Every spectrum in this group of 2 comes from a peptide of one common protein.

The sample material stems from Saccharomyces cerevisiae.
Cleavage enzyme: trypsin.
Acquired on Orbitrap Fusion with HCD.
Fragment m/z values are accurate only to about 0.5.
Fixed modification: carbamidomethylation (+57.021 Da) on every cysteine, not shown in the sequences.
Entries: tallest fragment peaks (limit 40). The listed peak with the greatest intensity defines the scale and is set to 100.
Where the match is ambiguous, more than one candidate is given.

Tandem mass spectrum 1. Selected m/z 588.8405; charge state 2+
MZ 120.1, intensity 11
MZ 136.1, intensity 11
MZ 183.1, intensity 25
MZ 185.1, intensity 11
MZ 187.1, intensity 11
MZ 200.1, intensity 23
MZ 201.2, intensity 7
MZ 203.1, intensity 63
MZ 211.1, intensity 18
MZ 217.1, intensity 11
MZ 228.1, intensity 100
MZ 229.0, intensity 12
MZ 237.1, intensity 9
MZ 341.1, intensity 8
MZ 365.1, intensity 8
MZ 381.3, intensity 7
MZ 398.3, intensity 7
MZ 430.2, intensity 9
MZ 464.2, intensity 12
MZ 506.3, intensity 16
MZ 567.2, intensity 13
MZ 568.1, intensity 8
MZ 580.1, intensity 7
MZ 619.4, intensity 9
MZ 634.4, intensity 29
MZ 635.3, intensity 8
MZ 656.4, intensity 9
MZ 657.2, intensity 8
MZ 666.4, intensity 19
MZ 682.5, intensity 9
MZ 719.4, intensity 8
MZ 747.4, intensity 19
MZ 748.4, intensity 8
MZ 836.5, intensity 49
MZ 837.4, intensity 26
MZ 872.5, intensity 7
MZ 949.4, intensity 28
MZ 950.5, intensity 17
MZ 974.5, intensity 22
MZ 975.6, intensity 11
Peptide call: LNIGIVHVGAPS (confidence 0.99)
Marked peaks: 185.1 is y2-H2O+ | 200.1 is a2+ | 203.1 is y2+ | 211.1 is b2-NH3+ | 228.1 is b2+ | 341.1 is b3+ | 381.3 is b4-NH3+ | 398.3 is b4+ | 430.2 is y5+ | 567.2 is y6+ | 666.4 is y7+ | 719.4 is a7+ | 747.4 is b7+ | 748.4 is b7+ isotope | 836.5 is y9+ | 837.4 is y9+ isotope | 949.4 is y10+ | 950.5 is y10+ isotope | 974.5 is b10+ | 975.6 is b10+ isotope

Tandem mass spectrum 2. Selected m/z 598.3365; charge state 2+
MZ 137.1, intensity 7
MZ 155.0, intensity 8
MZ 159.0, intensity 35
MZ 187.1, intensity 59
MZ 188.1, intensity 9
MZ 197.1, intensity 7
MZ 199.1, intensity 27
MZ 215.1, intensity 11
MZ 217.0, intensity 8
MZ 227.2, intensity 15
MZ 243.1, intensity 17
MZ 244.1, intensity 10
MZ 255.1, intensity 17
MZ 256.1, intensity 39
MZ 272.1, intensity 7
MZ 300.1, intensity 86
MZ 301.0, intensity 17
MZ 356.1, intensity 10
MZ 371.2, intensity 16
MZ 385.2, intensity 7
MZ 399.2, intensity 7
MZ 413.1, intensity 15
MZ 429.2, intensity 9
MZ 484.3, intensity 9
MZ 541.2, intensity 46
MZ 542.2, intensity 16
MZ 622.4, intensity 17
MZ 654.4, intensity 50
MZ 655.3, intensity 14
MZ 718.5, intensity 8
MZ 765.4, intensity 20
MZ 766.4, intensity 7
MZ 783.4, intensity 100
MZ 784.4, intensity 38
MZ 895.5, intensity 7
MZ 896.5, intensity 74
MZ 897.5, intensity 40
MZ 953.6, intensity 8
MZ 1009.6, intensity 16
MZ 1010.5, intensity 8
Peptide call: DALIELGLDTK(+8.01) (confidence 0.99)
Marked peaks: 137.1 is y1-H2O+ | 155.0 is y1+ | 159.0 is a2+ | 187.1 is b2+ | 256.1 is y2+ | 272.1 is a3+ | 300.1 is b3+ | 371.2 is y3+ | 385.2 is a4+ | 413.1 is b4+ | 484.3 is y4+ | 541.2 is y5+ | 654.4 is y6+ | 765.4 is y7-H2O+ | 783.4 is y7+ | 784.4 is y7+ isotope | 896.5 is y8+ | 897.5 is y8+ isotope | 1009.6 is y9+ | 1010.5 is y9+ isotope

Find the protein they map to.
ATP-dependent 6-phosphofructokinase subunit alpha (PFK1, P16861).

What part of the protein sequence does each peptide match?
DALIELGLDTK (472-482), LNIGIVHVGAPS (594-605).

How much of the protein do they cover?
Coverage by residue: 23 of 987 (2%).